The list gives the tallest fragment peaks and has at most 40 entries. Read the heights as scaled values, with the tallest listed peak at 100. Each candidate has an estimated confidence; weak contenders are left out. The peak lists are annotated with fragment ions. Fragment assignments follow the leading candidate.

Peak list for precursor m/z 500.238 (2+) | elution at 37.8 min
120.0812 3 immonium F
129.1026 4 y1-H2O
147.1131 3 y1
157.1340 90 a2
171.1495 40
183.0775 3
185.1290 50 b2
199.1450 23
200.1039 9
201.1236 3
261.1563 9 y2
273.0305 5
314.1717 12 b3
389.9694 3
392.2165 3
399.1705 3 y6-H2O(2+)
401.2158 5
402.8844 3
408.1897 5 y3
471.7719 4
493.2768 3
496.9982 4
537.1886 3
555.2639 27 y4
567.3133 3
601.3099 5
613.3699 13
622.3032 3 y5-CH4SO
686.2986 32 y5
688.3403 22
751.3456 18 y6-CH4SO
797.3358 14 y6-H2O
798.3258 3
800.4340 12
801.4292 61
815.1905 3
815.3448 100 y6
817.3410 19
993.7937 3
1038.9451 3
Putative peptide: AIEMFM(+15.99)NK (prob. 99%)
Modifications: oxidation on M6
Formula: C43H70N10O13S2
Calculated monoisotopic mass: 998.4565 Da
Matched intensity: 59%
Bond coverage: 6 of 7
Taxon: Homo sapiens
Observed mass: 998.461 Da

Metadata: Taxonomy: Homo sapiens. Proteolysis was carried out with trypsin. For these spectra the fragmentation method was HCD.